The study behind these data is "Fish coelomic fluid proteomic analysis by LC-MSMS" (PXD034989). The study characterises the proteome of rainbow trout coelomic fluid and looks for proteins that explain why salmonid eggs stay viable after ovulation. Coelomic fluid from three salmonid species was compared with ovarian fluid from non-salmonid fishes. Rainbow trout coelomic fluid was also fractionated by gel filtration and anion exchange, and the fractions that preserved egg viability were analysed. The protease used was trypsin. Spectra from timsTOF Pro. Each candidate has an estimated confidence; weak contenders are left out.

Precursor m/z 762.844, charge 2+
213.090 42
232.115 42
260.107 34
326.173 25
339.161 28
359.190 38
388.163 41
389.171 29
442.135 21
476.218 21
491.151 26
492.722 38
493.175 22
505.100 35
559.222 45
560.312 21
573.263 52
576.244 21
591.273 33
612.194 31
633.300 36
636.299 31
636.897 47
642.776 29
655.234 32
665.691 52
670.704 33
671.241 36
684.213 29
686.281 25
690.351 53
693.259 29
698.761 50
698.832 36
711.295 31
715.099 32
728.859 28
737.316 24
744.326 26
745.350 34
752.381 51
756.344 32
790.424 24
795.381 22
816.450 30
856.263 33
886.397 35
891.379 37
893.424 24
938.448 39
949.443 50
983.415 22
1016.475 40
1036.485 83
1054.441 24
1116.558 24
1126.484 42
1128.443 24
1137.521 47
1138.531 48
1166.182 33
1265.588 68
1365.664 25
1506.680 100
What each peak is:
- 359.190: y3 +PDK
- 591.273: y5 +TM
- 690.351: y6 +V
- 949.443: y8 +C(+57.02)V
- 1036.485: y9 +S
- 1137.521: y10 +T
- 1265.588: y11 +Q
- 633.300: y11++
- 260.107: b2 +C(+57.02)V
- 388.163: b3 +Q
- 576.244: b5 +TS
- 573.263: y5-H2O
- 559.222: b5-NH3
- 232.115: a2
- 1138.531: y10 isotope
Putative IDs:
1. C(+57.02)VQTSC(+57.02)VVTMPDK	very strong
Molecular formula: C61H105N17O22S3
Calculated mass: 1523.6782 Da
Bond coverage: 7 of 12
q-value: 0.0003
Measured neutral mass: 1523.673 Da
Order not shown by the fragments: C1-V2, C6-V7, T9-M10, P11-K13